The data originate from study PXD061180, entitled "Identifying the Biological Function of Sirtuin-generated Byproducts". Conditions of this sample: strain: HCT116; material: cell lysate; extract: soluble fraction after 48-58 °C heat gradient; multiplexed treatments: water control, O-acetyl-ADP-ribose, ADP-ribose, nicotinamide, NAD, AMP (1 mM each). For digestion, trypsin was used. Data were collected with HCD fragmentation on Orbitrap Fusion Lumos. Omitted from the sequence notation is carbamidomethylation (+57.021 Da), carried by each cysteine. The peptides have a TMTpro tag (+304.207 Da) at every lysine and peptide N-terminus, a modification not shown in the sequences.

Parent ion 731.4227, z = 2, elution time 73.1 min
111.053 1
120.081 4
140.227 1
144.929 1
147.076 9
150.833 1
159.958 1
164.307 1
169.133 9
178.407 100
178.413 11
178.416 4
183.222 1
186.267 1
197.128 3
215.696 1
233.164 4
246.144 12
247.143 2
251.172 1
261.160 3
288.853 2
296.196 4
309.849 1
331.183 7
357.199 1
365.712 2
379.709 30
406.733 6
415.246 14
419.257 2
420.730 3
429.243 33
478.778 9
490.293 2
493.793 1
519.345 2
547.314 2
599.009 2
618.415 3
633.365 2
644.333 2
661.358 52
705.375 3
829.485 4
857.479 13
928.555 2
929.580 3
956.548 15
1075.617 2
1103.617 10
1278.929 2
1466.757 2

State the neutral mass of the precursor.
1460.831 Da, obtained as 2 × (m/z − 1.00728).

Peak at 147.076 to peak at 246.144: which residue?
Observed 99.068, residue mass 99.068, matched to valine (V).

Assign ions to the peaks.
147.08 is y1 +Q, 246.14 is y2 +V, 419.26 is b1 +N, 490.29 is b2 +A, 547.31 is b3 +G, 661.36 is b4 +N, 857.48 is b6 +PV, 956.55 is b7 +V, 1103.62 is b8 +F, 644.33 is b4-NH3, 633.37 is a4, 829.49 is a6, 928.56 is a7, 1075.62 is a8, 296.20 is int. PVV, 120.08 is imm. F

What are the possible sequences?
NAGNPVVFIVQ
Match confidence: high, 99%

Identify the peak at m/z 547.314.
The annotation at m/z 547.314 is b3, which stands for the first 3 residues (NAG), charge 1+.

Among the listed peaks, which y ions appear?
y1 and y2.

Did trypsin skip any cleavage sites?
Zero missed sites.